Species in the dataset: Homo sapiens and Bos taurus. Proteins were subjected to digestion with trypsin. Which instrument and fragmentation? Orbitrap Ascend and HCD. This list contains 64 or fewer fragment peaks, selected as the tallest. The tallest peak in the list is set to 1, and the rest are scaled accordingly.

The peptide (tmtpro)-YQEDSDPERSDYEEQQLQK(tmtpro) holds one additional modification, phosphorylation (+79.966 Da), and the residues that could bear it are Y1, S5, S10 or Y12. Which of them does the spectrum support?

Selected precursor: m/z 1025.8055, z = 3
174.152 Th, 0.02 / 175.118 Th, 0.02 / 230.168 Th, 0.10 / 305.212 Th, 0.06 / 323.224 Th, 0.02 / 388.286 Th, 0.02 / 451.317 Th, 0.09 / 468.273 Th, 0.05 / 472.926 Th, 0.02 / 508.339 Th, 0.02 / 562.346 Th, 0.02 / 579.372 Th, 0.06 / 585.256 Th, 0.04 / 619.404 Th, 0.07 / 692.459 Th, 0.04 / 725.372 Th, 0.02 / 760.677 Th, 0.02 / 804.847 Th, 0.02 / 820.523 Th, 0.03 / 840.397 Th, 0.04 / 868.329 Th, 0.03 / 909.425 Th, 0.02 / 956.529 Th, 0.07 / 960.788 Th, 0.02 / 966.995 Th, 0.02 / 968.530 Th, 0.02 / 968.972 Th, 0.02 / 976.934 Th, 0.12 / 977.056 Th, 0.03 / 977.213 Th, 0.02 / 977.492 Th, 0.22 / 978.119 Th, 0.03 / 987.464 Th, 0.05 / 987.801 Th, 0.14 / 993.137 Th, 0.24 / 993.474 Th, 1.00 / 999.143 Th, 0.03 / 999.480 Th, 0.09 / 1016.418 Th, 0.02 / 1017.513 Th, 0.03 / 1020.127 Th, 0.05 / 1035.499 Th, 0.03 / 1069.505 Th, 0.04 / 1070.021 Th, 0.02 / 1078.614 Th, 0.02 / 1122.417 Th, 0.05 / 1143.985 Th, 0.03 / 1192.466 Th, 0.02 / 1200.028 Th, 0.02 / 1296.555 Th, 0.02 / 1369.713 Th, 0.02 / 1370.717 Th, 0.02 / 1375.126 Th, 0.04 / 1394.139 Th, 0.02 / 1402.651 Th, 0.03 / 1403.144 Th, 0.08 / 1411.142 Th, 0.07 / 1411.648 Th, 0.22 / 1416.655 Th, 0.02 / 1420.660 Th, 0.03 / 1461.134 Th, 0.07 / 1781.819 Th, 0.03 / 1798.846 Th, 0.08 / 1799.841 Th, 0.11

The modification resides on S5; written in full, (tmtpro)-YQEDS(ph)DPERSDYEEQQLQK(tmtpro). Judged by b(1) at 468.273, b(3) at 725.372 and b(4) at 840.397, the fit is to S5 and not to Y1. The site that agrees with y(13)++ at 977.492 and b(6) at 1122.417 is S5 and not S10. y(13)++ at 977.492, b(6) at 1122.417 and y(8) at 1369.713 will fit S5 but will not fit Y12.

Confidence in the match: 99%
Fragment ions:
305.212: cleaved tag
451.317: y(1)
468.273: b(1)
562.346: y(2)-NH3
579.372: y(2)
585.256: PERSD internal
692.459: y(3)
725.372: b(3)
804.847: b(11)-H3PO4++
820.523: y(4)
840.397: b(4)
909.425: b(5)-H3PO4
968.972: y(13)-NH3++
977.492: y(13)++
993.137: precursor-H3PO4+++
1020.127: precursor-NH3+++
1069.505: y(15)-H3PO4++
1122.417: b(6)
1192.466: b(16)++
1200.028: b(17)-H3PO4++
1369.713: y(8)
1370.717: y(8) M+1